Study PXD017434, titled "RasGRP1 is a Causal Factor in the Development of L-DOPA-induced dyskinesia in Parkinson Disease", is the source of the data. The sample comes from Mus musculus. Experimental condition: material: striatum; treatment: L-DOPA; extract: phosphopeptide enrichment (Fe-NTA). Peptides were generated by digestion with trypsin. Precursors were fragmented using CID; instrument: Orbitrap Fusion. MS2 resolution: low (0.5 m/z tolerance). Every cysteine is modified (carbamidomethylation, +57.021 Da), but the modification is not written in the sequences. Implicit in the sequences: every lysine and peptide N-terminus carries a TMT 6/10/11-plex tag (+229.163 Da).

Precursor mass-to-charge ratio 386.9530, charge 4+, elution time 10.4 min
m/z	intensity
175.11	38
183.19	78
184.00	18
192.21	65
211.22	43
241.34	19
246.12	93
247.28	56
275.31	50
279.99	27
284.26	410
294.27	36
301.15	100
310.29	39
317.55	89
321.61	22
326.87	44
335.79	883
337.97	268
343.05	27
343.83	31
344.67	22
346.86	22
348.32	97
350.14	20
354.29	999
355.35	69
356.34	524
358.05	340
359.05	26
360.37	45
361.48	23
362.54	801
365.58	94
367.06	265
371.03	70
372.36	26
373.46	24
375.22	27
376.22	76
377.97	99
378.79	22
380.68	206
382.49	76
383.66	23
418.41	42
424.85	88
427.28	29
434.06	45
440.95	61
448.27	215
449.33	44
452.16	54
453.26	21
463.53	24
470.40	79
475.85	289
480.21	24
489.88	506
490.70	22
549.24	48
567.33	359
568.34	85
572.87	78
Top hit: QSRS(+79.97)PLPSHAR, probability 90% or QS(+79.97)RSPLPSHAR, probability 5%
Positional isomers that this scan does not fully resolve.
Monoisotopic mass: 1543.7823 Da | Precursor mass error: +0.4 ppm | Intensity explained: 43% | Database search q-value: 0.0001 | Protein match: Isoform 4 of Myelin basic protein (Mbp, P04370-4) | Position in protein: 63-73 | Residues whose order the peaks leave open: S2-R3, S4-L6, P7-H9
Fragment annotation, assuming the first: 175.11 is y1, 246.12 is y2, 284.26 is y5++, 301.15 is b3++, 335.79 is b4-H3PO4++, 358.05 is b1, 359.05 is b1 iso1, 362.54 is p-H3PO4++++, 440.95 is b6-H3PO4++, 489.88 is b6++, 567.33 is y5, 568.34 is y5 iso1